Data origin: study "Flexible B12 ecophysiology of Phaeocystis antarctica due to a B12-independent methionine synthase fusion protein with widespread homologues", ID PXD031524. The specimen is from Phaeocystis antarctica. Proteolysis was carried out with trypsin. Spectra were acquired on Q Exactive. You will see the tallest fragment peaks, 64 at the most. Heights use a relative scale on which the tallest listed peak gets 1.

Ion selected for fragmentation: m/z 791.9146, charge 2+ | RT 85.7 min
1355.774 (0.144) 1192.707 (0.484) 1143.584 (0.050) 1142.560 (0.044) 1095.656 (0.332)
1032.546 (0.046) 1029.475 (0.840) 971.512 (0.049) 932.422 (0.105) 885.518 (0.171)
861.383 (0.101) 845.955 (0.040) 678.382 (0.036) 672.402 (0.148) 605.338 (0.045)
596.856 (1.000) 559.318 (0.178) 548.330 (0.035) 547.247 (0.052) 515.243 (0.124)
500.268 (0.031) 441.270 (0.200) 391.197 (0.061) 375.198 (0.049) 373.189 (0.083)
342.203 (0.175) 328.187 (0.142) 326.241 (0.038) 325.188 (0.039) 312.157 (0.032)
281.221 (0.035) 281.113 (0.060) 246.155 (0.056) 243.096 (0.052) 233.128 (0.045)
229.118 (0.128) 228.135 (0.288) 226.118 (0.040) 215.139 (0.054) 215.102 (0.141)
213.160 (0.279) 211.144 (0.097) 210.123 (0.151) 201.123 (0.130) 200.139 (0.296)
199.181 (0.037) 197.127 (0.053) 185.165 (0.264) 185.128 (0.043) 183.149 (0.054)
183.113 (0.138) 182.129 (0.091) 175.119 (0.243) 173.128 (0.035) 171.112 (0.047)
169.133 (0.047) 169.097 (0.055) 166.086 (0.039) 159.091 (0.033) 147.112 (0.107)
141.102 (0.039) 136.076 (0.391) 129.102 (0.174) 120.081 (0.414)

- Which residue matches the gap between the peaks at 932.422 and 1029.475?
  The difference is 97.053, which corresponds to proline (P), residue mass 97.053.

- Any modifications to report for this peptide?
  No modifications to list.

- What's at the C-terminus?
  R, that is, arginine.

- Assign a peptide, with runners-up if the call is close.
  VLLDLPAWQGDEAR
ID confidence: 0.99

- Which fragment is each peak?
  y9 1029.475, b2 213.160, a2 185.165, y1 175.119, b4 441.270, int(LLD) 342.203, y9++ 515.243, y8 932.422, y7 861.383, y2 246.155, y5 547.247, y3 375.198, y10 1142.560, b3 326.241, immonium W 159.091
Apparently also in the isolation window: QVYPPINVLPSLSR [z=2] - b2 228.135, b3 391.197, y5 559.318, y6 672.402, y8 885.518, y10 1095.656, y11 1192.707, y12 1355.774